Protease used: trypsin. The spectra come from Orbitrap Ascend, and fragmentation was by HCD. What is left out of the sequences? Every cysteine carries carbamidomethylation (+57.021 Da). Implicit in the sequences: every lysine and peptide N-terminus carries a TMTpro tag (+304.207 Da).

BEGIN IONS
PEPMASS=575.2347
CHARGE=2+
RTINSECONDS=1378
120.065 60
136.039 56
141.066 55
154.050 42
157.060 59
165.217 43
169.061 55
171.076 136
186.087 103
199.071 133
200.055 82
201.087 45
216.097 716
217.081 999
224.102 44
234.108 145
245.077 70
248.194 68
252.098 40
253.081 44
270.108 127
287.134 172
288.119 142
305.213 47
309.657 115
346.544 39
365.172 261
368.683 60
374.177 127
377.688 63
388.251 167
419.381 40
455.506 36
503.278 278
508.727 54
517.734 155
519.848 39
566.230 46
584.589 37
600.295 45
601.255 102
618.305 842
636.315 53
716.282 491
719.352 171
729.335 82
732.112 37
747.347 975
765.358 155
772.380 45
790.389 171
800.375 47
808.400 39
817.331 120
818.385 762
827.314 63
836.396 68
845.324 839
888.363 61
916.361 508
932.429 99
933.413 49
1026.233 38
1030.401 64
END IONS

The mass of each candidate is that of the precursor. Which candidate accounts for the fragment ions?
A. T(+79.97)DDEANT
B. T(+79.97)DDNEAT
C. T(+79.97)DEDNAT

Answer: A
b and y ions matched in the spectrum: 7 for A, 4 for B and 4 for C.

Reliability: 0.99
Fragment matches: {"y1+": 120.065, "y2+": 234.108, "b2+": 601.255, "b3+": 716.282, "b4+": 845.324, "b5+": 916.361, "b6+": 1030.401, "y2-H2O+": 216.097, "y2-NH3+": 217.081, "y3-H2O+": 287.134, "y3-NH3+": 288.119, "b2-H3PO4+": 503.278, "b3-H3PO4+": 618.305, "b4-H3PO4+": 747.347, "b4-H2O+": 827.314, "b5-H3PO4+": 818.385, "b6-H3PO4+": 932.429, "a4+": 817.331, "a5+": 888.363, "precursor-H2O++": 566.230, "int. AN": 186.087, "int. EA": 201.087, "int. DE": 245.077, "tag ion": 305.213}